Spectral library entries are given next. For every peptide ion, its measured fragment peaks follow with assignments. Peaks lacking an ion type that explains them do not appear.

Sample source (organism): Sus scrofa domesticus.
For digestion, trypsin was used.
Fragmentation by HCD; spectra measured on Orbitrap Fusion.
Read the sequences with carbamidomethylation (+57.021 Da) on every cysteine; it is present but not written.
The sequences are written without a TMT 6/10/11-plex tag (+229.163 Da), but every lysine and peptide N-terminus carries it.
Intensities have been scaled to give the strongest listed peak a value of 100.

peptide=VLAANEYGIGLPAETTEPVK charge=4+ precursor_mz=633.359
102.055   13 [E immonium]
136.075   46 [Y immonium]
141.102   10 [int(PA-CO)]
169.097   13 [int(PA)]
169.133   10 [int(PV-CO)]
197.128   7 [int(PV)]
228.134   5 [int(GIG)]
230.170   41 [whole tag]
286.702   12 [y3++]
298.139   19 [int(PAE)]
329.238   8 [b1]
376.276   100 [y1]
442.323   12 [b2]
475.344   16 [y2]
513.360   26 [b3]
572.397   70 [y3]
584.397   23 [b4]
698.440   26 [b5]
799.487   7 [a6]
802.487   6 [y5]
827.483   42 [b6]
903.530   9 [y6]
908.491   6 [y15-NH3++]
990.547   5 [b7]
1047.567   19 [b8]
1217.671   5 [b10]
Match confidence: firm

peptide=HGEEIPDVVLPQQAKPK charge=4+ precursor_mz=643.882
110.071   17 [H immonium]
185.092   4 [int(PD-CO)]
213.087   36 [int(PD)]
226.118   8 [int(PQ)]
230.170   32 [whole tag]
277.150   7 [b3++]
312.155   26 [int(PDV)]
341.672   20 [b4++]
354.177   6 [int(PQQ)]
367.229   7 [b1]
376.276   9 [y1]
398.214   6 [b5++]
411.224   10 [int(PDVV)]
415.797   5 [y3++]
418.936   4 [y7+++]
451.315   5 [y4++]
473.328   44 [y2]
504.253   15 [b7++]
506.830   6 [y5-NH3++]
515.344   12 [y5++]
553.293   14 [b3]
553.787   5 [b8++]
570.861   6 [y6-NH3++]
579.373   10 [y6++]
627.899   100 [y7++]
654.340   11 [a4]
682.334   56 [b4]
684.441   16 [y8++]
733.975   6 [y9++]
767.422   11 [a5]
782.470   13 [int(PQQAK)]
795.418   46 [b5]
830.584   4 [y3]
901.620   3 [y4]
1007.498   15 [b7]
1106.565   7 [b8]
1254.789   7 [y7]
Match confidence: firm